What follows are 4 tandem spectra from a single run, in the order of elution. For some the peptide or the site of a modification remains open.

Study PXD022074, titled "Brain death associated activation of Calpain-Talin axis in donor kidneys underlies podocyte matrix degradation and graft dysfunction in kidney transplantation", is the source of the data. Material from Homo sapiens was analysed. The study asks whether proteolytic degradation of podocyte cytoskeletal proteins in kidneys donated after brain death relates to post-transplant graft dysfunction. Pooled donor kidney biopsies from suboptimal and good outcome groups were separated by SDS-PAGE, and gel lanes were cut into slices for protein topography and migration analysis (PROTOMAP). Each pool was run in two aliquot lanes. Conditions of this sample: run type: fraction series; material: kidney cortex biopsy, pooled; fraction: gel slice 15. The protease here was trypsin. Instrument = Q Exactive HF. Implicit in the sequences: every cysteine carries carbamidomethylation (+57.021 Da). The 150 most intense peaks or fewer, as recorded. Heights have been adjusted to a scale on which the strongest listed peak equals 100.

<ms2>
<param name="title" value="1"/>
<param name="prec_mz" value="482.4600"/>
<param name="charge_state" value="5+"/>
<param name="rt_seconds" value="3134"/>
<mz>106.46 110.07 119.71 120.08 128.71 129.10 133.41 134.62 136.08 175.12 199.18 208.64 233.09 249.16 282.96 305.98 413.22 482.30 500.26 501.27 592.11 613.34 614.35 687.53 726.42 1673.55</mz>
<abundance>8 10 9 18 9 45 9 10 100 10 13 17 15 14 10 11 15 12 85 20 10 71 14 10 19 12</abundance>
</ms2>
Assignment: IYDGEEKIKFDAGTLLLSTHR at M+2
ID confidence: 90%
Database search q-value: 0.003
Order taken from the database: I1-L15, T19-H20
Labelled peaks: y1 = 175.12, y3 = 413.22, y4 = 500.26, y5 = 613.34, y6 = 726.42, a2 = 249.16, imm(H) = 110.07, imm(F) = 120.08, imm(Y) = 136.08, y4 iso1 = 501.27, y5 iso1 = 614.35

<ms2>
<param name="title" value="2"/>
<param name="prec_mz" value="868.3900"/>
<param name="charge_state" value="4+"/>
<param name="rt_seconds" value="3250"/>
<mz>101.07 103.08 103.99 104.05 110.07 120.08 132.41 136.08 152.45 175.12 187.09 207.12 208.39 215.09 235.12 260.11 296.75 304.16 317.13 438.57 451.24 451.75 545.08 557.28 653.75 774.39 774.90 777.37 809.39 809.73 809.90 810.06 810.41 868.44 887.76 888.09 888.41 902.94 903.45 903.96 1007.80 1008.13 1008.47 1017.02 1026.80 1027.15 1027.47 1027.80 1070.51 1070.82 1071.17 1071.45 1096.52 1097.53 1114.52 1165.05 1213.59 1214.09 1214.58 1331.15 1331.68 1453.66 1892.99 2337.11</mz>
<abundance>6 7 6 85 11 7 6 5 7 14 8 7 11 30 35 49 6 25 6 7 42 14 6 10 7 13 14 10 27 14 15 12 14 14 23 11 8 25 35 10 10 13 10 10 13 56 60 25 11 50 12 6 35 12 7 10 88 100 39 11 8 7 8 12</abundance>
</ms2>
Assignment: GAMMGCSNPHPHCQVWASSFLPDIAQREER at M+2
ID confidence: 55%
Not ruled out: GAMMGCSN(+0.98)PHPHCQVWASSFLPDIAQREER at M+1 35%
Either deamidation, or the instrument picked a heavier isotope.
Labelled peaks for the leading candidate: y1 = 175.12, y2 = 304.16, y7++ = 451.24, y9++ = 557.28, y13++ = 774.39, y14++ = 809.90, y15++ = 902.94, y18++ = 1096.52, y19++ = 1165.05, y20++ = 1213.59, y20+++ = 809.39, y25+++ = 1007.80, y26+++ = 1026.80, b3 = 260.11, a2 = 101.07, int PH-CO = 207.12, int PH = 235.12, imm(M) = 104.05, imm(H) = 110.07, imm(F) = 120.08, y7++ iso1 = 451.75, y13++ iso1 = 774.90, y14++ iso1 = 810.41, y15++ iso1 = 903.45, y25+++ iso1 = 1008.13, y25+++ iso2 = 1008.47, y26+++ iso1 = 1027.15, y20++ iso1 = 1214.09

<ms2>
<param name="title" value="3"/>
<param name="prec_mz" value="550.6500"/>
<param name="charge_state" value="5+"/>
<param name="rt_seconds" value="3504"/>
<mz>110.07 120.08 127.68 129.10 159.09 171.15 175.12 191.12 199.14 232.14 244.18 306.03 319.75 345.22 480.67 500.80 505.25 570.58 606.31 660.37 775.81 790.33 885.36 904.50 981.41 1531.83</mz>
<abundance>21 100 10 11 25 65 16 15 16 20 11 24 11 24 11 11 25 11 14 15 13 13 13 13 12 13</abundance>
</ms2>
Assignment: VVAFWMEHSHDQEHGGFFTCLGR at M+2
ID confidence: 80%
Not ruled out: VVAFWMEHSHDQ(+0.98)EHGGFFTCLGR at M+1 10%
Either deamidation, or the instrument picked a heavier isotope.
Labelled peaks for the leading candidate: y1 = 175.12, y2 = 232.14, y3 = 345.22, y4 = 505.25, y5 = 606.31, b2 = 199.14, b13-NH3++ = 790.33, a2 = 171.15, imm(H) = 110.07, imm(F) = 120.08, imm(W) = 159.09

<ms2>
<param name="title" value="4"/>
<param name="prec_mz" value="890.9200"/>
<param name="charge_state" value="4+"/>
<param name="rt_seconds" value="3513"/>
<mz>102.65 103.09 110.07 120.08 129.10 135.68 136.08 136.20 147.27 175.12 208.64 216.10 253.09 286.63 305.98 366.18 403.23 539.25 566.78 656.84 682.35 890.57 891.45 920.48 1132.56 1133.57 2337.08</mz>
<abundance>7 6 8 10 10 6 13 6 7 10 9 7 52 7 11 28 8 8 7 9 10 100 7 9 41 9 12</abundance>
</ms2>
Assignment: DHLPDLKPEPAVIESCM(+15.99)YTNTPDEQFILDR at M+1
ID confidence: 35%
Not ruled out: DHLPDLKPEPAVIESCM(+15.99)YTN(+0.98)TPDEQFILDR 25%; anything else 40%
Either deamidation, or the instrument picked a heavier isotope.
Labelled peaks for the leading candidate: y1 = 175.12, y3 = 403.23, y7 = 920.48, y9 = 1132.56, y9++ = 566.78, b2 = 253.09, b3 = 366.18, b12++ = 656.84, int TN = 216.10, imm(H) = 110.07, imm(F) = 120.08, imm(Y) = 136.08, y9 iso1 = 1133.57